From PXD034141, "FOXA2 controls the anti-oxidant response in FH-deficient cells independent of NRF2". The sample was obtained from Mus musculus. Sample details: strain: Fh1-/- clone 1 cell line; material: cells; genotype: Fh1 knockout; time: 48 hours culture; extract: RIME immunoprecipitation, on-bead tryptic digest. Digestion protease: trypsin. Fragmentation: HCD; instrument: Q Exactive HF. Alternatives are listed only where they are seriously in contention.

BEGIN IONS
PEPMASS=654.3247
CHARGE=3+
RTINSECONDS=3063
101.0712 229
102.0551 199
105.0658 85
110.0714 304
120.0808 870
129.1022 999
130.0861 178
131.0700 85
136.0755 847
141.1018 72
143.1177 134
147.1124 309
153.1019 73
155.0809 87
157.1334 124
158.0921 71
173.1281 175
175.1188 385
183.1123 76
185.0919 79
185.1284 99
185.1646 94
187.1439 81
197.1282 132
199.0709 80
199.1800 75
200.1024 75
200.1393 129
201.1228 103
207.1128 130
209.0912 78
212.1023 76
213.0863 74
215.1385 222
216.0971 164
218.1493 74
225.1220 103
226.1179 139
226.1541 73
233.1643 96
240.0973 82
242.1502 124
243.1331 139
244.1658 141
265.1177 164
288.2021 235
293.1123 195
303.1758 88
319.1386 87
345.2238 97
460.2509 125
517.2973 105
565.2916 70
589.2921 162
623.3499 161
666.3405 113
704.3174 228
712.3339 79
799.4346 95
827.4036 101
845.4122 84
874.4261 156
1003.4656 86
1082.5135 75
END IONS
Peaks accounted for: y(1) +R = 175.1188 | y(4) +SPT = 460.2509 | y(5) +E = 589.2921 | y(6) +D = 704.3174 | y(8) +GL = 874.4261 | y(9) +E = 1003.4656 | y(13)²⁺ = 712.3339 | b(2) +IS = 201.1228 | b(8) = 845.4122 | y(1)-NH3 = 158.0921 | b(2)-H2O = 183.1123 | b(8)-H2O = 827.4036 | a(2) = 173.1281 | imm(E) = 102.0551 | imm(H) = 110.0714 | imm(Y) = 136.0755
Peptide candidates:
  ISHSLYSGIEGLDESPTR (prob. 99%)
Molecular formula: C84H133N23O31; Theoretical neutral mass: 1959.9538 Da; Mass error: -0.8 ppm; Share of listed intensity explained: 30%; Cleavages seen: 9 of 17; Source protein: Partitioning defective 3 homolog (Pard3, Q99NH2); Species: Mus musculus; Order not fixed by the main ion series: I1-S2, H3-L5, Y6-G8, G11-L12, S15-T17